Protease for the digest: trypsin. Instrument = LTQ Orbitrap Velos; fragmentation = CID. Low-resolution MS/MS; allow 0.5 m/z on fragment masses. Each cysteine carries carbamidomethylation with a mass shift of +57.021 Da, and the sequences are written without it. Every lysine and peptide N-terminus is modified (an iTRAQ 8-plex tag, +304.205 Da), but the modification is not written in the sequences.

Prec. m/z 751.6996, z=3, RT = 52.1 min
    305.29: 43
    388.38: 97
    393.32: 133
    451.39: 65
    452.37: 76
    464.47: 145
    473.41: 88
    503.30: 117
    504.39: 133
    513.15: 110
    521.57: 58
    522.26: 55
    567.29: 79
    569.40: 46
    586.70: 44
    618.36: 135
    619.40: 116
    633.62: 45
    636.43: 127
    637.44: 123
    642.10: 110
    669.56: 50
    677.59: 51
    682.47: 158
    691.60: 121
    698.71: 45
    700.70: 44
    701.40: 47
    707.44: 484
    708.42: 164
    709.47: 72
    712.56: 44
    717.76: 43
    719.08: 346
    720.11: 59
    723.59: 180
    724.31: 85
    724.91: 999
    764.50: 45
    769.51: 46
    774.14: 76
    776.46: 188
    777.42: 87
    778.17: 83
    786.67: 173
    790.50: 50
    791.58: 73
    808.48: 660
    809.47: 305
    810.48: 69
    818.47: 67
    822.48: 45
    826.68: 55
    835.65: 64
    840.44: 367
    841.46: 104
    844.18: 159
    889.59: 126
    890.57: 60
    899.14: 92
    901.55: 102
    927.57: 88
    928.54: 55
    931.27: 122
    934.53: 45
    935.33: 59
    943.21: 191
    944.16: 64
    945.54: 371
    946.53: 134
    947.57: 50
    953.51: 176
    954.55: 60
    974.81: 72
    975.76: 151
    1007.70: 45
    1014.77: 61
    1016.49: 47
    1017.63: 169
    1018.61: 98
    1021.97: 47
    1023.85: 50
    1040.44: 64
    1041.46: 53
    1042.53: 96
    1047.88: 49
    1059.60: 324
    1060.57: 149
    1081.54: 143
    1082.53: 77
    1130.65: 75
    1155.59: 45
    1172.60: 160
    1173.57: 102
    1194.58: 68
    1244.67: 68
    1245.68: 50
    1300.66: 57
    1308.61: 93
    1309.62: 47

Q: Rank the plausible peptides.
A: M(ox)DDSALQLNHTANEFAR
Estimated probability: 99%

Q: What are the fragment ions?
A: 393.32 -> y(3), 522.26 -> y(4), 636.43 -> y(5), 707.44 -> y(6), 808.48 -> y(7), 945.54 -> y(8), 473.41 -> y(8) 2+, 1059.60 -> y(9), 1172.60 -> y(10), 1300.66 -> y(11), 786.67 -> y(14) 2+, 844.18 -> y(15) 2+, 901.55 -> y(16) 2+, 452.37 -> b(1), 567.29 -> b(2), 682.47 -> b(3), 769.51 -> b(4), 840.44 -> b(5), 953.51 -> b(6), 1081.54 -> b(7), 1194.58 -> b(8), 1308.61 -> b(9), 723.59 -> b(10) 2+, 774.14 -> b(11) 2+, 931.27 -> b(14) 2+, 504.39 -> y(4)-H2O, 618.36 -> y(5)-H2O, 790.50 -> y(7)-H2O, 464.47 -> y(8)-H2O 2+, 1042.53 -> y(9)-NH3, 1155.59 -> y(10)-NH3, 822.48 -> b(5)-H2O, 708.42 -> y(6) 13C, 841.46 -> b(5) 13C, 946.53 -> y(8) 13C, 954.55 -> b(6) 13C, 1060.57 -> y(9) 13C, 1082.53 -> b(7) 13C, 1173.57 -> y(10) 13C, 1309.62 -> b(9) 13C

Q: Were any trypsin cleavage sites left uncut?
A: The peptide contains none.

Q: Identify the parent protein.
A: Sorting nexin (Snx18, D3ZZ38, Rattus norvegicus), residues 429 to 445.

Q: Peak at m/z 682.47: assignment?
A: m/z 682.47 is b(3): the first 3 residues (MDD), charge 1+.